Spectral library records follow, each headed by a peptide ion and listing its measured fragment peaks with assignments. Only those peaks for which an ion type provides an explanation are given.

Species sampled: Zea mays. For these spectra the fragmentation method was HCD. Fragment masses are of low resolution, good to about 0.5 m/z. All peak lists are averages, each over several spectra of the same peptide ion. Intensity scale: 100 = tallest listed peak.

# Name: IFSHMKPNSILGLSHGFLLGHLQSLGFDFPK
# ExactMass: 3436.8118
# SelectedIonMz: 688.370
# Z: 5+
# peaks
110.23(50%) [immonium H] / 120.12(100%) [immonium F] / 147.17(19%) [y1] / 485.29(11%) [b4] / 616.19(9%) [b5]
623.08(18%) [b17^3+] / 673.48(6%) [y12^2+] / 710.31(24%) [y6] / 761.95(23%) [y21^3+] / 786.45(13%) [y14^2+]
824.43(7%) [b7-NH3] / 888.53(33%) [y16^2+] / 910.43(25%) [y8] / 934.09(11%) [b17^2+] / 941.66(8%) [y26^3+]
1000.57(11%) [y18^2+] / 1020.50(9%) [y9-H2O] / 1021.48(15%) [y9-NH3] / 1038.46(19%) [y9] / 1039.45(10%) [y9 13C]
1075.69(19%) [b20^2+] / 1085.68(14%) [y20^2+] / 1345.66(6%) [y12]
$$$$
Estimated confidence: 99%